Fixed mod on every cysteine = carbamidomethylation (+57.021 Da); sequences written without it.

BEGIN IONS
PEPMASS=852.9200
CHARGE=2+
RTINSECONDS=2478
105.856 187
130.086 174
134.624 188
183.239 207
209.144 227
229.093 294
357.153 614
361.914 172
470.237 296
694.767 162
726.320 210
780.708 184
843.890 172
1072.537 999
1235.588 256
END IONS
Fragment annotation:
  1072.537 y10
  1235.588 y11
  229.093 b2
  357.153 b3
  470.237 b4
  130.086 y1-NH3
First choice: NNQLYPGESFAHSIK (90%)
Mods: none
Elemental formula: C76H113N21O24
Calculated mass: 1703.8267 Da
Matched intensity: 61%
Protein: Mitochondrial ribonuclease P catalytic subunit (PRORP, O15091)
Position in protein: 310-324
Organism: Homo sapiens
Measured neutral mass: 1703.825 Da
Stretches of unproven order: P6-K15

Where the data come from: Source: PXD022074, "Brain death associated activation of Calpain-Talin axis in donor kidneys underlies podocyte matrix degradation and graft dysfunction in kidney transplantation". The biological source of the sample is Homo sapiens. Sample conditions: run type: fraction series; material: kidney cortex biopsy, pooled; fraction: gel slice 12. Protein cleavage by trypsin. The instrument in this experiment was Q Exactive HF.